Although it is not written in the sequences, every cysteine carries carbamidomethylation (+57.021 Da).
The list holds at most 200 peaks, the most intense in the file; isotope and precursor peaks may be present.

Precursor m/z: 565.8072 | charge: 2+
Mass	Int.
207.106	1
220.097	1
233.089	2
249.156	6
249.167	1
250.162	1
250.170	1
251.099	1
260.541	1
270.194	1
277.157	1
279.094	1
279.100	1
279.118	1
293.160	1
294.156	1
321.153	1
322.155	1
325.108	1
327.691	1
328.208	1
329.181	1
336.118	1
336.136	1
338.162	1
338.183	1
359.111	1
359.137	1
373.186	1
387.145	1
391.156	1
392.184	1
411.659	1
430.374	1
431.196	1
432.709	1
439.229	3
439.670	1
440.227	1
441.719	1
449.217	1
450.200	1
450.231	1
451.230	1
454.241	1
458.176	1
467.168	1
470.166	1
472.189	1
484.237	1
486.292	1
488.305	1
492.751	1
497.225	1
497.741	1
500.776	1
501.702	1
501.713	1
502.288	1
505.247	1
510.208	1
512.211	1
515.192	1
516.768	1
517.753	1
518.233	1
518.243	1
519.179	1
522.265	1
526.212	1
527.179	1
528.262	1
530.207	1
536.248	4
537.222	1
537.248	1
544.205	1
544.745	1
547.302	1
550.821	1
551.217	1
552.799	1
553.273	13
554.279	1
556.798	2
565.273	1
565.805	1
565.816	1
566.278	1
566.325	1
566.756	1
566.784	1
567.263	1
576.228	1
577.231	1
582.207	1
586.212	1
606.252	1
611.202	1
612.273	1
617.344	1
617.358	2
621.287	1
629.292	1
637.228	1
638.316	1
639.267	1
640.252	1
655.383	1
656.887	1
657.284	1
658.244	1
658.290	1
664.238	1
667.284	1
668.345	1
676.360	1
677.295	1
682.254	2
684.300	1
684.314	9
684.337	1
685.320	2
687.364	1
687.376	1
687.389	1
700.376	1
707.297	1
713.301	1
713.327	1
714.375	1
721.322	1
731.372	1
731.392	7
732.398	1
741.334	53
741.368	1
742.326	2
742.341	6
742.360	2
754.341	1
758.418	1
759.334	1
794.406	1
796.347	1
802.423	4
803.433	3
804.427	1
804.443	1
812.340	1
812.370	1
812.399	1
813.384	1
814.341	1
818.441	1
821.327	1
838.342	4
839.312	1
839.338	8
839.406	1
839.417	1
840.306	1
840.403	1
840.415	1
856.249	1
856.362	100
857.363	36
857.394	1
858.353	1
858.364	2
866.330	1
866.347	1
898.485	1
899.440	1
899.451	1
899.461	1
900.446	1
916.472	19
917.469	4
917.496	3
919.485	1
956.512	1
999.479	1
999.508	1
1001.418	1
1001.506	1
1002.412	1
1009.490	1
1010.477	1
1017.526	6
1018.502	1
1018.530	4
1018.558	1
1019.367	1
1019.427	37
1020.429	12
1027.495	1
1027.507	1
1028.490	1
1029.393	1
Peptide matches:
1. LTNANEDLIK | 90%
Mods: none; Formula: C48H83N13O18; Calculated monoisotopic mass: 1129.5979 Da; Precursor mass error: +1.7 ppm; Intensity explained: 12%; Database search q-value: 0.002; Protein match: Uncharacterized protein (NEF87_004170, A0ABY6HWT9); Neutral mass: 1129.600 Da; Order taken from the database: D7-K10
Peaks accounted for:
- y4, 488.305
- y5, 617.358
- y6, 731.392
- y7, 802.423
- y8, 916.472
- y9, 1017.526
- b3, 329.181
- y6-NH3, 714.375
- y8-NH3, 899.451
- y8-NH3++, 450.231
- y9-H2O, 999.508
- b5-NH3, 497.225
- precursor-H2O++, 556.798
- precursor++, 565.805
- y6 iso1, 732.398
- y7 iso1, 803.433
- y7 iso2, 804.443
- y8 iso1, 917.469
- y9 iso1, 1018.530
Another precursor seems to contribute: LYDGMNTYR (2+), giving y2 338.183, y3 439.229, y4 553.273, y5 684.314, y6 741.334, y7 856.362, y8 1019.427

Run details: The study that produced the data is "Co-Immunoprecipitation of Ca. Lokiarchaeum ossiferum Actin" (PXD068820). The material is from Candidatus Lokiarchaeum ossiferum. Conditions of this sample: material: formaldehyde-crosslinked cell lysate; treatment: anti-Lokiactin antibody pull-down; extract: immunoprecipitation, on-bead digest. Proteins were subjected to digestion with trypsin. Note that the instrument was timsTOF HT.